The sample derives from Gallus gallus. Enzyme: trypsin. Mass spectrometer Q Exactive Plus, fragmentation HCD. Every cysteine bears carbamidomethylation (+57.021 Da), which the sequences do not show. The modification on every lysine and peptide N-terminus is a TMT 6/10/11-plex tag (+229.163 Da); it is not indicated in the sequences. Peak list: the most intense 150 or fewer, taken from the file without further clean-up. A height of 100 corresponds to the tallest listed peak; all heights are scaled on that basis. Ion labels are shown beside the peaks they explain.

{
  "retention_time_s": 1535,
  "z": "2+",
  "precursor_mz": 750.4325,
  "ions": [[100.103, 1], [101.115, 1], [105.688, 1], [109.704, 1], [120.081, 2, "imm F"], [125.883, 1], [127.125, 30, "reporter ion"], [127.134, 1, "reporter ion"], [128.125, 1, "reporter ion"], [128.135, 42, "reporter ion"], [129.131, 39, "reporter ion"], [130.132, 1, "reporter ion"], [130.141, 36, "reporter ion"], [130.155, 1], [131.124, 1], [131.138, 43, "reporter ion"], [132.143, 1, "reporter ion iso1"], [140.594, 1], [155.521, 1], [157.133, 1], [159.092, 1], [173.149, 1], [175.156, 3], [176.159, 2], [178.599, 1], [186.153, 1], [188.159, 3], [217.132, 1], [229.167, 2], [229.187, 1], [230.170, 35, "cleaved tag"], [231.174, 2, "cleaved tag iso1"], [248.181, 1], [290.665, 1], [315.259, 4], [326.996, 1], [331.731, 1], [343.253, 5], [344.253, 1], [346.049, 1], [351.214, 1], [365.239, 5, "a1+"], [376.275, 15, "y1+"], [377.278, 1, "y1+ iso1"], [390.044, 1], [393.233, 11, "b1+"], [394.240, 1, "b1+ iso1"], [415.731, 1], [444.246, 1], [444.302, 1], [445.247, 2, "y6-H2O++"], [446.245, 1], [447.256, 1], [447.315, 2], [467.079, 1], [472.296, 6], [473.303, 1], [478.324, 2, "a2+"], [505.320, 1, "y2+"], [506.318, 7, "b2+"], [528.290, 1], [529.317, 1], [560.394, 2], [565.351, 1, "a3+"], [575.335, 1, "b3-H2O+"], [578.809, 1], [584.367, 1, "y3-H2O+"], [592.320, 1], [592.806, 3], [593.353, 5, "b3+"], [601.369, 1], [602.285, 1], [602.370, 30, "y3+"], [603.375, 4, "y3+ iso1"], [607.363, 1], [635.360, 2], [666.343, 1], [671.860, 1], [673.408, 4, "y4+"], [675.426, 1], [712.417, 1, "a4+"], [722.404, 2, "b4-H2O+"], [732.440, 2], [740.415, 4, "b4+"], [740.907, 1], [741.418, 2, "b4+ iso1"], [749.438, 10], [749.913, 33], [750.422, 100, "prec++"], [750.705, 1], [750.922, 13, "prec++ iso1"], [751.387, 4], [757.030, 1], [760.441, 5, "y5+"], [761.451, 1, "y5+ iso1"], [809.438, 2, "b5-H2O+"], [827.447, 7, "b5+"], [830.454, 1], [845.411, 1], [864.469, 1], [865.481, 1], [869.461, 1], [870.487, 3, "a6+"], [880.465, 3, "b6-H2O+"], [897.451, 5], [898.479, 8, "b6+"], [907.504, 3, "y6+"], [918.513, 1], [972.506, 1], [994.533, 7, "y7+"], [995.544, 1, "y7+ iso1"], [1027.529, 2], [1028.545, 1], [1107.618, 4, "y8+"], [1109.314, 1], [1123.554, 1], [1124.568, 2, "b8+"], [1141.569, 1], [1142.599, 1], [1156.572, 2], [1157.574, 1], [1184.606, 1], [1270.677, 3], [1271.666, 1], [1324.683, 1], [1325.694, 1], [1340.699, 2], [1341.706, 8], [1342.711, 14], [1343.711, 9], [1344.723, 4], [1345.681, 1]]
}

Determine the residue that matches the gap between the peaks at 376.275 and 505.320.
Subtraction gives 129.045, which matches the residue mass of glutamate (E) (129.043).

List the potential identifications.
YLSFSAPEK (0.99)

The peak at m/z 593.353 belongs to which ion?
The signal at m/z 593.353 is annotated b3+: the first 3 residues (YLS), charge 1+.

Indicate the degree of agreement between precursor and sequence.
Theoretical m/z 750.4291; mass error +4.5 ppm.

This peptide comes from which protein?
non-specific serine/threonine protein kinase (PAK2, E1BS97), residues 136 to 144.